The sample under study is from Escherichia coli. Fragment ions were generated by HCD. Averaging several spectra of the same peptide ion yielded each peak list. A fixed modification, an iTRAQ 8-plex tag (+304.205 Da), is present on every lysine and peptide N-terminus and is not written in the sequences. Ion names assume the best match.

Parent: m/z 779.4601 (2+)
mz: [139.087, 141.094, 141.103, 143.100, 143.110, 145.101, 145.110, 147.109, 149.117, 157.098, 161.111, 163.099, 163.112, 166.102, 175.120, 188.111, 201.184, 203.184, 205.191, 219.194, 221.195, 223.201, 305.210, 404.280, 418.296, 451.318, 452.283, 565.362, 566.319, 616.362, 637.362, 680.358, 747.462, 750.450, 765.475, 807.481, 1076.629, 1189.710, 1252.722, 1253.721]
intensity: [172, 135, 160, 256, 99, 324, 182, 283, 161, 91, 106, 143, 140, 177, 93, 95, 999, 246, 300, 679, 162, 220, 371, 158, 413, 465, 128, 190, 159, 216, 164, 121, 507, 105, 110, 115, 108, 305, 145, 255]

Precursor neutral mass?
1556.906 Da, obtained as 2 × (m/z − 1.00728).

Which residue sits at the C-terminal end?
Lysine, symbol K.

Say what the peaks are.
y1 +K (451.318); y2 +N (565.362); y4 +SI (765.475); b1 +L (418.296); b3 +M(+15.99)D (680.358); y4-H2O (747.462); y7-CH4SO (1076.629); b3-CH4SO (616.362); tag ion (305.210)

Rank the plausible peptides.
LM(+15.99)DLSINK, 0.99